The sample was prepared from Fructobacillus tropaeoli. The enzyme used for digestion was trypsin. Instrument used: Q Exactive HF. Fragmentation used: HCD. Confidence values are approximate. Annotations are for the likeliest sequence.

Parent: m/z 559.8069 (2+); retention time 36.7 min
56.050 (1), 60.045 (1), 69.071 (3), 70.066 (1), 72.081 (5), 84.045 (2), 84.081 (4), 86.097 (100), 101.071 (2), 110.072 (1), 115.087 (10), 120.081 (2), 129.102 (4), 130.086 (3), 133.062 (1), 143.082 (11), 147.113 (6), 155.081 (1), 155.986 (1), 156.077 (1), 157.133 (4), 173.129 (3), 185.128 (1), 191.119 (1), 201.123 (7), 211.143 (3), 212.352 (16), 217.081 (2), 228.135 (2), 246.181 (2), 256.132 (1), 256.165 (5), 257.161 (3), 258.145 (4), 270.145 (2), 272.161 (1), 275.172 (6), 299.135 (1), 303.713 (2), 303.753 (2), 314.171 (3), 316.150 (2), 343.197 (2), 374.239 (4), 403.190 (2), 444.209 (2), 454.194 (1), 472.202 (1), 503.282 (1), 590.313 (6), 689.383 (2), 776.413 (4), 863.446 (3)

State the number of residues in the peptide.
Peptide length = 11 residues.

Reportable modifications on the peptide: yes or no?
No, there is none to report.

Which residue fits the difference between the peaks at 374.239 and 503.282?
Between the peaks lies a gap of 129.043, matching glutamate (E), for which the residue mass is 129.043.

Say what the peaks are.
{"86.10": "immonium L/I", "143.08": "b2", "115.09": "a2", "201.12": "int. IS", "147.11": "y1", "275.17": "y2", "590.31": "y5", "72.08": "immonium V", "256.17": "b3", "157.13": "int. AI-28", "129.10": "y1-18", "374.24": "y3", "776.41": "y7", "258.15": "y2-17", "84.08": "immonium K-17", "863.45": "y8", "173.13": "int. IS-28", "130.09": "y1-17", "257.16": "y2-18", "101.07": "immonium Q", "689.38": "y6", "343.20": "b4", "84.05": "immonium E-18", "316.15": "int. VSE", "228.14": "int. VQ", "217.08": "int. SE", "444.21": "int. SEVQ", "60.05": "immonium S", "185.13": "int. AI", "503.28": "y4", "272.16": "int. AIS"}

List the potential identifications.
{"AAISSVSEVQK": "almost certain"}

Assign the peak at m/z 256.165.
mz=256.165; ion=b3; description=the first 3 residues (AAI), charge 1+

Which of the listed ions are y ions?
y1, y2, y3, y4, y5, y6, y7 and y8.

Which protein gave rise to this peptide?
Amino acid ABC transporter permease (FTRO_0041360, A0A3F3GZS3), residues 122 to 132.